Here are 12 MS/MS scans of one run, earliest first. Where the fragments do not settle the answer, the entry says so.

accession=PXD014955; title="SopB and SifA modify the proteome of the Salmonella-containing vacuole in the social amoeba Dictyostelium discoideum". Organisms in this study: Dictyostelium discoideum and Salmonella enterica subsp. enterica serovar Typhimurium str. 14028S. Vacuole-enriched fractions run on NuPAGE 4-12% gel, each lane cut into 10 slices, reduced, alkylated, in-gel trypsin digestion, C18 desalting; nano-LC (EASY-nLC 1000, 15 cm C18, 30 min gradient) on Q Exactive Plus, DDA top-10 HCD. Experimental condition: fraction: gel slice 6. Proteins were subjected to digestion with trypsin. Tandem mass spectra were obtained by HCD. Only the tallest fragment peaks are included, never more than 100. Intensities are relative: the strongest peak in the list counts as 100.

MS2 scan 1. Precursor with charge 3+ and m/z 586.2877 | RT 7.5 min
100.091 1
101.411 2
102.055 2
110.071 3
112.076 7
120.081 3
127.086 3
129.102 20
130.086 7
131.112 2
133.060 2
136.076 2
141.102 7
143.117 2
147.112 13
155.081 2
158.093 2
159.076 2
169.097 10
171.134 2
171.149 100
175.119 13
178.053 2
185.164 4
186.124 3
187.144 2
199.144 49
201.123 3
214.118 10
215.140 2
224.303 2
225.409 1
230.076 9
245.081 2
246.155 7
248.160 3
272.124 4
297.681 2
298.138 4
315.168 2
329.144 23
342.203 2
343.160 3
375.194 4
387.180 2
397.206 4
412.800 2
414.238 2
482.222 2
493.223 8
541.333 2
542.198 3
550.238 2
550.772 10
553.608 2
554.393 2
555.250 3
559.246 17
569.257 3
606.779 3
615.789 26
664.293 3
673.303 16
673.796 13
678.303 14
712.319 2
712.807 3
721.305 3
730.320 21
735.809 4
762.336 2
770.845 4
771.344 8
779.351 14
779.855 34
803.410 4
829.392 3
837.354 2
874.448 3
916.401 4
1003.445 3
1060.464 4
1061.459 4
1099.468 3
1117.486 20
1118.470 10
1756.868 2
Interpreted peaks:
  171.149 a2
  199.144 b2
  779.855 y16²⁺
  615.789 y13²⁺
  329.144 internal-VND
  730.320 y15²⁺
  1117.486 y12
  129.102 y1-H2O
  559.246 y12²⁺
  673.303 y14²⁺
  678.303 y7
  779.351 y8
  147.112 y1
  214.118 internal-VN
  230.076 internal-ND
  771.344 y16-NH3²⁺
  493.223 y5
  130.086 y1-NH3
  770.845 y16-H2O²⁺
  916.401 y9
  1061.459 y11+i
  1060.464 y11
  343.160 internal-NDL
  829.392 y17²⁺
  606.779 y13-H2O²⁺
  1003.445 y10
  186.124 internal-VN-CO
  110.071 imm(H)
  664.293 y14-H2O²⁺
  1099.468 y12-H2O
  315.168 internal-LGGS
  550.238 y12-H2O²⁺
  159.076 internal-TG
Call: VVVNDLGGSHTGQGS(fo)SSK
How sure: 30%
Alternatives: VVVNDLGGSHTGQGSS(fo)SK (prob. 30%); VVVNDLGGSHTGQGSSS(fo)K (prob. 30%)
Positional isomers that this scan does not fully resolve.
Taxon: Dictyostelium discoideum

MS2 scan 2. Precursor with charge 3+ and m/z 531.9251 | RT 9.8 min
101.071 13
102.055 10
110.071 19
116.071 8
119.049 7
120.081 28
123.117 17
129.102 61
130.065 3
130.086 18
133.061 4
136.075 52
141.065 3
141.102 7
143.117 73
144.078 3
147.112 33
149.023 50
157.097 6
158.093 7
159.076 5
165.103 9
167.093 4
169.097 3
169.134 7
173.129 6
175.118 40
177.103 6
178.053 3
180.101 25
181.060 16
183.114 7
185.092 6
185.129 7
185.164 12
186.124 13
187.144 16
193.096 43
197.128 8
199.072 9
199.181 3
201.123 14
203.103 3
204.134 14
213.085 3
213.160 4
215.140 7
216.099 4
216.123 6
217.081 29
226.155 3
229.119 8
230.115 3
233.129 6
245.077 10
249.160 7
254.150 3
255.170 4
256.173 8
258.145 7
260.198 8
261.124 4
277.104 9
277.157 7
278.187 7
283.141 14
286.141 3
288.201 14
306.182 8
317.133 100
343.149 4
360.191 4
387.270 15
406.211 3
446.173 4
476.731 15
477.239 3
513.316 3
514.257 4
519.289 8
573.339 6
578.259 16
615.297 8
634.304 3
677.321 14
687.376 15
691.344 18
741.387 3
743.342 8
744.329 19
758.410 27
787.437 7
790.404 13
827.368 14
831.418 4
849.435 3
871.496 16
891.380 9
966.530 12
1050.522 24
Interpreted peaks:
  129.102 y1-H2O
  136.075 imm(Y)
  147.112 y1
  217.081 a2
  1050.522 y8
  691.344 y5
  130.086 y1-NH3
  578.259 y4
  790.404 y6
  245.077 b2
  102.055 imm(E)
  406.211 y3
  477.239 y7²⁺
Call: DENGKPYVLD(cam)C(cam)VK
How sure: 75%

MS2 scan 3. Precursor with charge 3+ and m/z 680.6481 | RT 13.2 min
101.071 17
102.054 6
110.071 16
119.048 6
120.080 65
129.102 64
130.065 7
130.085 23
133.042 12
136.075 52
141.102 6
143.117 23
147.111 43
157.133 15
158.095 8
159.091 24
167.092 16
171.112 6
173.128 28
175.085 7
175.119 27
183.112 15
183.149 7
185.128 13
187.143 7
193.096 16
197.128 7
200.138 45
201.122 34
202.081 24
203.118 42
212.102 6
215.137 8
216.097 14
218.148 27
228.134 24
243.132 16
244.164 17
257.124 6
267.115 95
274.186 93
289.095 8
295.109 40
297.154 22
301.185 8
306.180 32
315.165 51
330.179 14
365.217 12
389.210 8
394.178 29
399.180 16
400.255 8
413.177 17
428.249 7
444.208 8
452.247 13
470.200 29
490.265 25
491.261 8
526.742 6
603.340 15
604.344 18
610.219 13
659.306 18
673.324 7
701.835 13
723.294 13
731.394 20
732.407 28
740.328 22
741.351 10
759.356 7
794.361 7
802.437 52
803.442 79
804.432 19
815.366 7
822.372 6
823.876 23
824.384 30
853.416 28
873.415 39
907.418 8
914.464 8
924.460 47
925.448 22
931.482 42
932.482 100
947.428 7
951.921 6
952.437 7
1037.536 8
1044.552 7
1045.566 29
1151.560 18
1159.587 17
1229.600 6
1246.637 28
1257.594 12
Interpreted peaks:
  267.115 a2
  120.080 imm(F)
  129.102 y1-H2O
  924.460 y8
  200.138 y2-H2O
  147.111 y1
  295.109 b2
  873.415 y15²⁺
  201.122 y2-NH3
  824.384 y14²⁺+i
  394.178 b3
  853.416 y7
  218.148 y2
  130.085 y1-NH3
  823.876 y14²⁺
  740.328 y6
  1151.560 y10
  659.306 parent-CH4SO³⁺
  101.071 imm(Q)
  110.071 imm(H)
  183.112 y3²⁺
  330.179 b3-CH4SO
  452.247 y4
  723.294 y6-NH3
  701.835 y12²⁺
  365.217 y3
  133.042 imm(C(cam))
  1037.536 y9
  907.418 y8-NH3
  947.428 b16²⁺
  815.366 y14-NH3²⁺
  759.356 y13²⁺
  673.324 y11²⁺
  102.054 imm(E)
Call: M(ox)FVEDGH(cam)NIALC(cam)QSFAK
How sure: 60%
Alternatives: M(ox)FVED(cam)GHNIALC(cam)QSFAK (prob. 15%)
Positional isomers that this scan does not fully resolve.

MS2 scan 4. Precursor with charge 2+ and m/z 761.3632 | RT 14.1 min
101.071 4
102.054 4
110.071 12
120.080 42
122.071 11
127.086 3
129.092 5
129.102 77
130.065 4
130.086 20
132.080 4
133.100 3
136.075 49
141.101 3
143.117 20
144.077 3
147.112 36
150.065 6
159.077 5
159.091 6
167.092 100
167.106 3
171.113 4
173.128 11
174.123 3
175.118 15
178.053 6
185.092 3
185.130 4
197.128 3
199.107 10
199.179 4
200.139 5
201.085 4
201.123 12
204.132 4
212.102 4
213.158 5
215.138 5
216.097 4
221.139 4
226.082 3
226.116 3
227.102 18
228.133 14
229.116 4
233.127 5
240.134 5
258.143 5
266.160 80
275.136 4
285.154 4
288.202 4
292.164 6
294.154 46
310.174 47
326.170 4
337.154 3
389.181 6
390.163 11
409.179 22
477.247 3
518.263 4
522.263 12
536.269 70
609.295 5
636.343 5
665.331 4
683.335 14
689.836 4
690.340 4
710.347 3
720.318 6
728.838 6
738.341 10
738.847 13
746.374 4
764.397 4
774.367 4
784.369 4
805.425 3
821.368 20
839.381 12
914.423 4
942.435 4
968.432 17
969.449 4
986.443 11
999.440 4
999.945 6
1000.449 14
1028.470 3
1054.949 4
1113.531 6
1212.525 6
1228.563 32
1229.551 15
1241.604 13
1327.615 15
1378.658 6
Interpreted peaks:
  167.092 a1
  266.160 a2
  129.102 y1-H2O
  536.269 y4
  136.075 imm(Y)
  310.174 y2
  294.154 b2
  120.080 imm(F)
  147.112 y1
  1228.563 y10
  409.179 b3
  130.086 y1-NH3
  821.368 b7-H2O
  227.102 internal-PE
  968.432 b8-H2O
  1000.449 y8
  683.335 y5
  522.263 b4
  201.123 internal-LS
  110.071 imm(H)
  839.381 b7
  986.443 b8
  390.163 internal-PEY
  173.128 internal-LS-CO
  199.107 internal-PE-CO
  738.341 b6
  720.318 b6-H2O
  1113.531 y9
  292.164 y2-H2O
  609.295 b5
  102.054 imm(E)
  665.331 y5-H2O
  229.116 internal-DL
  518.263 y4-H2O
Call: H(cam)VDLSETFPEYK
How sure: 50%
Alternatives: (cam)-HVDLSETFPEYK (prob. 25%)
Positional isomers that this scan does not fully resolve.

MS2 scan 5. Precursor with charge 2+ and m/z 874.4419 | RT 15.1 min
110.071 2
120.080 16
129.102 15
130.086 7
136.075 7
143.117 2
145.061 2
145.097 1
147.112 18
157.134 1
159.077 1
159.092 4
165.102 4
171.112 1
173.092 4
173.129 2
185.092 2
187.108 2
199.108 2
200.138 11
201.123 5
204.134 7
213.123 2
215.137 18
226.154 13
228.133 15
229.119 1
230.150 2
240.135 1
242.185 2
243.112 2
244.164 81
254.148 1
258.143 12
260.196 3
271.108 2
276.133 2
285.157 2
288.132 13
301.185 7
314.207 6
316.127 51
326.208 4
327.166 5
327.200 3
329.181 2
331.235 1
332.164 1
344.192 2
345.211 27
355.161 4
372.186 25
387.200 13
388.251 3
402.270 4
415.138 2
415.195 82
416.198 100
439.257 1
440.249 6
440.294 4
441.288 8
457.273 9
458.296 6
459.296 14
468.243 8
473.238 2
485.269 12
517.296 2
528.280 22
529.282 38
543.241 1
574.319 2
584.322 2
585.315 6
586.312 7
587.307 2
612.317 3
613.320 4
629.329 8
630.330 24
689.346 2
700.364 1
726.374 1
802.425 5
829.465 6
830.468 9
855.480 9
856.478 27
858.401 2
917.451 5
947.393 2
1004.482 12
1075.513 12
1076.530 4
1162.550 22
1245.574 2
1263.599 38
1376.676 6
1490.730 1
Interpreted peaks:
  1263.599 y12
  372.186 b4
  1162.550 y11
  147.112 y1
  129.102 y1-H2O
  258.143 b3
  485.269 b5
  1004.482 y9
  1075.513 y10
  457.273 a5
  468.243 b5-NH3
  586.312 b6
  130.086 y1-NH3
  1376.676 y13
  314.207 y3-NH3
  802.425 y7
  917.451 y8
  402.270 y4
  355.161 b4-NH3
  260.196 y2
  689.346 y6
  344.192 a4
  1245.574 y12-H2O
  242.185 y2-H2O
  329.181 internal-NIT
  517.296 y5
  145.061 b2
  230.150 a3
  285.157 internal-GLN
  1490.730 y14
  331.235 y3
  726.374 b8-H2O
  240.135 b3-H2O
Call: SGLNITSASDLD(cam)DAAIK
How sure: 45%
Alternatives: SGLNITSASDLDD(cam)AAIK (prob. 30%)
Positional isomers that this scan does not fully resolve.

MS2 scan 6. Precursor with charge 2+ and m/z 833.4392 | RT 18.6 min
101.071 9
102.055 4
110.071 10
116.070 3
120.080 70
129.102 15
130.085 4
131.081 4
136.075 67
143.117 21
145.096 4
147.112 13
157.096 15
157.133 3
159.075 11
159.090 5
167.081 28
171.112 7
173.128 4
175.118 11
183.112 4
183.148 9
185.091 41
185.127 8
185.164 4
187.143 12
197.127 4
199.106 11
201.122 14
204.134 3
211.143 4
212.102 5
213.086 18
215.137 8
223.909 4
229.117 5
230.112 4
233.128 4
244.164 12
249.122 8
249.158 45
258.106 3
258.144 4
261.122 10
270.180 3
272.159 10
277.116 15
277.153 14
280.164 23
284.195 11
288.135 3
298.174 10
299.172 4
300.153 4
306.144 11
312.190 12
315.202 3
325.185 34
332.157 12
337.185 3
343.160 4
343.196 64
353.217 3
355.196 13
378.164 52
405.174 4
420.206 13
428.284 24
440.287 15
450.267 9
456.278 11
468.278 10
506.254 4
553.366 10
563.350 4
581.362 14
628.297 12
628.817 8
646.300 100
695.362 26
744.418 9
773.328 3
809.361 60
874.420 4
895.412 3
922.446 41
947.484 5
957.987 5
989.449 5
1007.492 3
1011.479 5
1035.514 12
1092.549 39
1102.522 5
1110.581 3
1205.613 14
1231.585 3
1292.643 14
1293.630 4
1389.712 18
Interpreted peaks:
  646.300 y6
  136.075 imm(Y)
  809.361 y7
  249.158 a2
  922.446 y8
  1092.549 y10
  695.362 y13²⁺
  280.164 internal-PSL-H2O
  1389.712 y13
  129.102 y1-H2O
  277.153 b2
  581.362 internal-PSLGLL
  147.112 y1
  420.206 y4
  355.196 internal-PSLG
  284.195 internal-LGL
  298.174 internal-PSL
  468.278 internal-PSLGL
  744.418 b7
  102.055 imm(E)
  258.144 internal-SLG
  130.085 y1-NH3
Call: LYPSLGLLYPEGTS(fo)K
How sure: 60%
Alternatives: LYPSLGLLYPEGT(fo)SK (prob. 25%)
Positional isomers that this scan does not fully resolve.
Taxon: Dictyostelium discoideum

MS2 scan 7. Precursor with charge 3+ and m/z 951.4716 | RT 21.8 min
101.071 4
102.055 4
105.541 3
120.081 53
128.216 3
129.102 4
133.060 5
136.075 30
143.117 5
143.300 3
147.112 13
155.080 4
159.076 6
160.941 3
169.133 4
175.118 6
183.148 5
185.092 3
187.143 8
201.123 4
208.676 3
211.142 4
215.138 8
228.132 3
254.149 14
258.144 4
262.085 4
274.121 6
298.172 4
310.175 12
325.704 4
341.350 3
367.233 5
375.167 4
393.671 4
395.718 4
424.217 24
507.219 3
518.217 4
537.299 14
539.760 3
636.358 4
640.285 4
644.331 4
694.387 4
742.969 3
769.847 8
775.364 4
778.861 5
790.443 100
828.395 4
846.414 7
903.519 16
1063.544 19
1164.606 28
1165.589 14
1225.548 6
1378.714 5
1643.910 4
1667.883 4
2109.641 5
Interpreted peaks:
  790.443 y7
  120.081 imm(F)
  136.075 imm(Y)
  1164.606 y10
  424.217 y3
  1063.544 y9
  903.519 y8
  254.149 b3-H2O
  537.299 y4
  147.112 y1
  310.175 y2
  215.138 b2
  187.143 a2
  846.414 b9
  1225.548 b12
  159.076 internal-TG
  274.121 internal-C(cam)I
  183.148 internal-IP-CO
  1378.714 y12
  367.233 internal-IPGV
  775.364 b8
  155.080 internal-PG
  211.142 internal-IP
  258.144 internal-VAS
  375.167 internal-LTC(cam)
  129.102 y1-H2O
  828.395 b9-H2O
  395.718 y7²⁺
  262.085 internal-TC(cam)
  102.055 imm(E)
  636.358 y5
  228.132 internal-IN
Call: LTGTSSEVASYEFTTLTC(cam)IPGVINYK with an M+1 precursor
How sure: 90%
Formula: C127H199N29O43S; Taxon: Dictyostelium discoideum

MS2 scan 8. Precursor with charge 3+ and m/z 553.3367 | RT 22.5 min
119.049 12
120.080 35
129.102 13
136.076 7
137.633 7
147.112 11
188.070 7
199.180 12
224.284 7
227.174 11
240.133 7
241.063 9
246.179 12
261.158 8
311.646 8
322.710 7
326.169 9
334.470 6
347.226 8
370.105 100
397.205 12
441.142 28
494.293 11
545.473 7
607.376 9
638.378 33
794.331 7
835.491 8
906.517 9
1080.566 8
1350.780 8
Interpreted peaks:
  120.080 imm(F)
  638.378 b6
  129.102 y1-H2O
  397.205 internal-PDLA
  246.179 y2
  147.112 y1
  494.293 y4
  906.517 y8
  607.376 y5
  326.169 internal-LPD
  835.491 y7
  347.226 y3
Call: KLPDLAIADLIFTVK with an M+1 precursor
How sure: 99%
Formula: C79H133N17O21; Taxon: Dictyostelium discoideum

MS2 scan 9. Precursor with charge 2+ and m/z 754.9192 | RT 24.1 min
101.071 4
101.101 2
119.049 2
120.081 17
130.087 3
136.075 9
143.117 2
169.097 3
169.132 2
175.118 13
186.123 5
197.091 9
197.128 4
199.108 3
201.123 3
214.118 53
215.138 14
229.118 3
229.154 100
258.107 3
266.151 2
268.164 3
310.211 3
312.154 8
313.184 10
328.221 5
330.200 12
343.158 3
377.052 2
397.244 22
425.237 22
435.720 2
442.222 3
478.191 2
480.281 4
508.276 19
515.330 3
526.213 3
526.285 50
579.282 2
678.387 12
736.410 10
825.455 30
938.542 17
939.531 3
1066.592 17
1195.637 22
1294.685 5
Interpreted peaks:
  214.118 b2
  825.455 y6
  1195.637 y9
  938.542 y7
  120.081 imm(F)
  1066.592 y8
  175.118 y1
  678.387 y5
  313.184 b3
  136.075 imm(Y)
  197.091 b2-NH3
  186.123 a2
  1294.685 y10
  101.071 imm(Q)
  343.158 internal-NVE
  442.222 b4
  515.330 y4
Call: VNVEQIFYNLIR with an M+1 precursor
How sure: 99%
Formula: C70H110N18O19; Taxon: Dictyostelium discoideum

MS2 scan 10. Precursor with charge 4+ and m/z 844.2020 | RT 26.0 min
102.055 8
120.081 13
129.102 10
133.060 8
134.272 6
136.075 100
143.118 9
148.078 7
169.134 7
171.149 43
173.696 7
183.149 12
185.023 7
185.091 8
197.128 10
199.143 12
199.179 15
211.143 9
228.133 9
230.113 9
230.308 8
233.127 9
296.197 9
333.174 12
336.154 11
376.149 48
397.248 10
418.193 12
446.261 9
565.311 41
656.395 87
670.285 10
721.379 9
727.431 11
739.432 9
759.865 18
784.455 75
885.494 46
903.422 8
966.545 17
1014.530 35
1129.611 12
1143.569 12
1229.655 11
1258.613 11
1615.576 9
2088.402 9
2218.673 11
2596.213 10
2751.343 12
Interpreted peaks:
  136.075 imm(Y)
  656.395 y6
  784.455 y8
  376.149 internal-DPY
  885.494 y9
  171.149 a2
  1014.530 y10
  759.865 y14²⁺
  333.174 y3
  1143.569 y11
  183.149 internal-PL-CO
  199.143 b2
  1258.613 y12
  727.431 y7
  197.128 internal-VP
  129.102 y1-H2O
  211.143 internal-PL
  446.261 y4
  296.197 b3
  228.133 internal-LN
  230.113 internal-TQ
  102.055 imm(E)
  169.134 internal-VP-CO
Call: VVPVTVLTQLNYVIISDPYDEETGAPLLGEK with an M+1 precursor
How sure: 90%
Formula: C154H246N34O50; Taxon: Dictyostelium discoideum

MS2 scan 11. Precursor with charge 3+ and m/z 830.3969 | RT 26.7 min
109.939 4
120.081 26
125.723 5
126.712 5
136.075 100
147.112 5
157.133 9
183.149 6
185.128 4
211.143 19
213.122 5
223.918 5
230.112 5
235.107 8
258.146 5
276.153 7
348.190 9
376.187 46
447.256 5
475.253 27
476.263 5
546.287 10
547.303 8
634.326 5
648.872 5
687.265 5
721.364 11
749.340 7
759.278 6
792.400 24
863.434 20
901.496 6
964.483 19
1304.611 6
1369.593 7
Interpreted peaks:
  136.075 imm(Y)
  376.187 b3
  475.253 b4
  120.081 imm(F)
  792.400 y8
  863.434 y9
  964.483 y10
  721.364 y7
  546.287 b5
  348.190 a3
  235.107 internal-AY
  547.303 y5
  276.153 y2
  230.112 internal-QT
  147.112 y1
  634.326 y6
  447.256 a4
  213.122 b2
  258.146 y2-H2O
  185.128 a2
Call: (fo)-LAYVALDFEAEM(ox)QTAASSSALEK
How sure: 90%
Formula: C108H169N25O40S

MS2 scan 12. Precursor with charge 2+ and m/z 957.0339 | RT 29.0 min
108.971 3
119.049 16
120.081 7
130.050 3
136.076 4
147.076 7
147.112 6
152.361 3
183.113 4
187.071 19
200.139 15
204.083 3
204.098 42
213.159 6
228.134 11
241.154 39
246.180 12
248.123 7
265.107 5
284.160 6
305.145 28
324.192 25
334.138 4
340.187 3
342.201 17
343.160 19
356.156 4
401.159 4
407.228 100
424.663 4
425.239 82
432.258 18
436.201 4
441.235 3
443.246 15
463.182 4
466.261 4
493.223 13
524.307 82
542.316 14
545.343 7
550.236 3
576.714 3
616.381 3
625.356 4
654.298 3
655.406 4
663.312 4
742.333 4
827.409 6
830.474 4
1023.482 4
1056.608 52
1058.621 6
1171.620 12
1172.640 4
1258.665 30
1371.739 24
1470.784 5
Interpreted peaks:
  524.307 b5-H2O
  425.239 b4-H2O
  1056.608 y9
  241.154 b2
  1258.665 y11
  324.192 b3-H2O
  1371.739 y12
  432.258 y3
  342.201 b3
  443.246 b4
  542.316 b5
  1171.620 y10
  246.180 y2
  545.343 y4
  147.112 y1
  213.159 a2
  655.406 b6
  625.356 internal-PELTAL
  340.187 internal-PEL
  441.235 internal-PELT
  616.381 y5
Call: (fo)-LVTTVLSDPELTALWVK
How sure: 90%
Formula: C89H145N19O27; Taxon: Dictyostelium discoideum